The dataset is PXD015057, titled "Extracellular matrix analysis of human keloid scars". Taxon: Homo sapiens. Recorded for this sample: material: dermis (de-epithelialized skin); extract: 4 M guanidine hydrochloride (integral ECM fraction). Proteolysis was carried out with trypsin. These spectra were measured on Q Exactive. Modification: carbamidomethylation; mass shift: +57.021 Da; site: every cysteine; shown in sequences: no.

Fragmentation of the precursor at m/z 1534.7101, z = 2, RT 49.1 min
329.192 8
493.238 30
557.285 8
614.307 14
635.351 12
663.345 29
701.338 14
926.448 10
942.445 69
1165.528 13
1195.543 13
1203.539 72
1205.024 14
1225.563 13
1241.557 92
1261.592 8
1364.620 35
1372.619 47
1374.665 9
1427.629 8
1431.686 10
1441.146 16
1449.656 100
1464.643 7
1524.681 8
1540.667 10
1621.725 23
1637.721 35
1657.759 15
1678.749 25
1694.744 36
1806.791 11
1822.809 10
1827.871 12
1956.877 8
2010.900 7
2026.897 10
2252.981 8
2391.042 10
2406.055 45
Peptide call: GLPGPP(+15.99)GAPGPQGFQGPP(+15.99)GEP(+15.99)GEP(+15.99)GASGPMGPR [long shot, 20%]; alternatively GLP(+15.99)GPPGAPGPQGFQGPP(+15.99)GEP(+15.99)GEP(+15.99)GASGPMGPR [long shot, 20%]
The doubt is over which residue is modified.
Measured neutral mass: 3067.406 Da
Fragment annotation (first sequence): 1449.656 y31^2+; 1241.557 y13; 1203.539 y25^2+; 942.445 y10; 1372.619 y29^2+; 2406.055 y25; 1694.744 y18; 1637.721 y17; 493.238 internal-PGPP(+15.99)GA; 663.345 b8; 1441.146 y31-NH3^2+; 614.307 y6; 701.338 y7; 635.351 a8; 1827.871 b20; 1540.667 y16; 1822.809 y19; 2026.897 y21; 329.192 y3; 557.285 y5; 1427.629 y15